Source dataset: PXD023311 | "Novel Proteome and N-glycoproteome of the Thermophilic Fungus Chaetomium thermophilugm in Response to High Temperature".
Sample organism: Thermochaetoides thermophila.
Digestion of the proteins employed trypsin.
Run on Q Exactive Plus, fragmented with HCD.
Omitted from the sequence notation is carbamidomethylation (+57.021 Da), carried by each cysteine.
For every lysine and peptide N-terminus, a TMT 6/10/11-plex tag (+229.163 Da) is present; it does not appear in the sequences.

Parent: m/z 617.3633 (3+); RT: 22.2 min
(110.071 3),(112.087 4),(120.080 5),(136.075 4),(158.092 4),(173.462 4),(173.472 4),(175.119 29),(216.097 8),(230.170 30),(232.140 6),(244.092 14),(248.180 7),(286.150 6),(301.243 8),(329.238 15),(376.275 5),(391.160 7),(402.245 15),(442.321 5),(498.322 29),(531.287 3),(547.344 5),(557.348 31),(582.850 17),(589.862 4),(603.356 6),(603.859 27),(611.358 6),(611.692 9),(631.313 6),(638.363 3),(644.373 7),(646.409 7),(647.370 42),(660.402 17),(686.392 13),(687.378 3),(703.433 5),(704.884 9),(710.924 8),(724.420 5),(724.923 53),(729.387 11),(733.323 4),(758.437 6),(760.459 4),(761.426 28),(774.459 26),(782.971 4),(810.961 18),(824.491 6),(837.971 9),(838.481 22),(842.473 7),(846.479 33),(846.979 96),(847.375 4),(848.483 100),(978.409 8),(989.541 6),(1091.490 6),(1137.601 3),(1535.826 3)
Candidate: VLDEYKLEVQR [0.99]
PTMs: only the fixed ones; Formula: C78[13C]8H142N18[15N]2O24; Monoisotopic mass: 1849.0715 Da; Intensity explained: 48%; Bonds covered: 9 of 10; Species: Chaetomium thermophilum; Residues the ladder does not order: Y5-K6
Peak identities: R-NH3 immonium = 112.09, Y immonium = 136.08, y1-NH3+ = 158.09, y1+ = 175.12, cleaved tag = 230.17, y2-NH3+ = 286.15, a1+ = 301.24, b1+ = 329.24, y3+ = 402.25, b2+ = 442.32, y4+ = 531.29, b3+ = 557.35, y7++ = 582.85, b6++ = 603.86, parent-H2O+++ = 611.36, parent-NH3+++ = 611.69, y8-H2O++ = 638.36, y5+ = 644.37, y8++ = 647.37, b7++ = 660.40, b4+ = 686.39, y9++ = 704.88, b8++ = 724.92, y10++ = 761.43, b9++ = 774.46, b10++ = 838.48